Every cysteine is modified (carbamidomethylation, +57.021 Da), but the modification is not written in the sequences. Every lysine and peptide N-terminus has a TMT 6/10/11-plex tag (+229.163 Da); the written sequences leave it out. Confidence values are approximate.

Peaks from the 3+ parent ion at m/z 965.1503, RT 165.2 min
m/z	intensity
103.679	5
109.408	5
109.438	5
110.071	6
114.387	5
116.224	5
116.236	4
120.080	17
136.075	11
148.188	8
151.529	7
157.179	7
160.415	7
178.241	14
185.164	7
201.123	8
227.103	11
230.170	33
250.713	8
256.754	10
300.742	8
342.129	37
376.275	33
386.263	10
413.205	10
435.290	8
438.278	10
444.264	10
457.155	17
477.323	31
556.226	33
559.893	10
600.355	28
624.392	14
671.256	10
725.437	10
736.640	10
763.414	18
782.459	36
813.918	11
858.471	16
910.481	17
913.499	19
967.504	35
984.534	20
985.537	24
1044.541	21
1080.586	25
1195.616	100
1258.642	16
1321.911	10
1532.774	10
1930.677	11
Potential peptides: {"GVVDYFGLDPEDVDVMMGTFTK": "very strong"}
Modifications: only the fixed ones; Elemental formula: C125[13C]8H203N25[15N]2O40S2; Precursor mass error: -1.4 ppm; Bond coverage: 15 of 21; Protein's organism: Felis catus; Precursor neutral mass: 2892.429 Da
Fragment ions: 376.275 = y1; 477.323 = y2; 624.392 = y3; 725.437 = y4; 782.459 = y5; 913.499 = y6; 1044.541 = y7; 1258.642 = y9; 386.263 = b2; 600.355 = b4; 763.414 = b5; 910.481 = b6; 967.504 = b7; 1080.586 = b8; 1195.616 = b9; 227.103 = internal-PE; 342.129 = internal-DPE; 457.155 = internal-DPED; 556.226 = internal-PEDVD; 120.080 = immonium F; 136.075 = immonium Y; 230.170 = tag ion

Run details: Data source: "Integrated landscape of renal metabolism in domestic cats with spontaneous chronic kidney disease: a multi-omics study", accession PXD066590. The analysed material came from Felis catus. Conditions of this sample: material: kidney cortex. Digestion: trypsin. Tandem mass spectra were obtained on Orbitrap Fusion Lumos.